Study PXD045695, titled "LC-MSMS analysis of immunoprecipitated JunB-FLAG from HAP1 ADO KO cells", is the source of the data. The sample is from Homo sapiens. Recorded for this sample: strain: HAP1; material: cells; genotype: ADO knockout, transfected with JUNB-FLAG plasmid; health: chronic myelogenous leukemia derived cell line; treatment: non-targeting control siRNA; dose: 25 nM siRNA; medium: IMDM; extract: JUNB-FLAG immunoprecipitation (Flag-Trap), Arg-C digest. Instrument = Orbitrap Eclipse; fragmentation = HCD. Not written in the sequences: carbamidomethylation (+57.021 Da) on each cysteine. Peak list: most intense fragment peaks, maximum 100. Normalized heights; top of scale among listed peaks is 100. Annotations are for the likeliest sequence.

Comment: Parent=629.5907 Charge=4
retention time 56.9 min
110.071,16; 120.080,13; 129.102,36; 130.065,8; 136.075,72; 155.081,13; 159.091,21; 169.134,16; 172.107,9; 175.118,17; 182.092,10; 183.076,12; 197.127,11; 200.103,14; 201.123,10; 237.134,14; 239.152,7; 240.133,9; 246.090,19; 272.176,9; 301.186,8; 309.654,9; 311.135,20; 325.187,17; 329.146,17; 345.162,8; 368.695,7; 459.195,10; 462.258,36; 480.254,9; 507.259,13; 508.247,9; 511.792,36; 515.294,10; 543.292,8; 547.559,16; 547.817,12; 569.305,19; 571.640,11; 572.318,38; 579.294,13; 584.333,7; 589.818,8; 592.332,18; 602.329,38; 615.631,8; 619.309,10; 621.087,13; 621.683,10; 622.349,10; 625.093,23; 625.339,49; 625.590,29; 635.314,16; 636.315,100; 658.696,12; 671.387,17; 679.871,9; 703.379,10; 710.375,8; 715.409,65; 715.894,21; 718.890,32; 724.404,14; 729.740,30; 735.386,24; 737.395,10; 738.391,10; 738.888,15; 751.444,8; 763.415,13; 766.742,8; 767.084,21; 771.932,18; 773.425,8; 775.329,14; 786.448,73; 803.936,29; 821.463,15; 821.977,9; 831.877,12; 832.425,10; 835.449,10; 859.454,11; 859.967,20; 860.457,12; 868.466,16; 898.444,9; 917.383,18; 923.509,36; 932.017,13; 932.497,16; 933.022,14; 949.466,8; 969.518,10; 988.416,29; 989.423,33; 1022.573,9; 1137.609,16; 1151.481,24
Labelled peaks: [(110.071, "H immonium"), (159.091, "W immonium"), (169.134, "internal PV-CO"), (172.107, "a2"), (175.118, "y1"), (182.092, "b2-H2O"), (183.076, "b2-NH3"), (197.127, "internal PV"), (200.103, "b2"), (237.134, "internal VH"), (311.135, "b3-H2O"), (325.187, "internal PVQ"), (329.146, "b3"), (462.258, "y8^2"), (507.259, "b5-H2O"), (508.247, "b5-NH3"), (511.792, "y9^2"), (547.559, "y19^4"), (569.305, "y10^2"), (602.329, "y5"), (621.683, "y16^3"), (625.093, "p-H2O^4"), (625.339, "p-NH3^4"), (625.590, "p-NH3^4 isotope"), (635.314, "b6-H2O"), (710.375, "y12-NH3^2"), (715.409, "y6"), (718.890, "y12^2"), (729.740, "y19^3"), (738.391, "b20^3"), (738.888, "b13-NH3^2"), (763.415, "b7-H2O"), (786.448, "y7"), (803.936, "y14^2"), (859.454, "y15-NH3^2"), (923.509, "y8"), (932.017, "y16^2"), (949.466, "b9-NH3"), (1022.573, "y9"), (1137.609, "y10")]
Top candidate: QAEPVQKQGLWLDVHALGELQR
How sure: 99%
Modified residues: none; Chemical formula: C112H179N33O33; Matched intensity: 47%; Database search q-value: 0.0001; Source protein: Alanine--tRNA ligase, mitochondrial (AARS2, Q5JTZ9); Protein positions: 483-504; Organism: Homo sapiens
Likely co-fragmented peptide: WPDFNQEAYVGGTM[Oxidation]VR (3+), giving y5 579.294, y6 636.315, y7 735.386, y8 898.444, b7 917.383, b8 988.416, b9 1151.481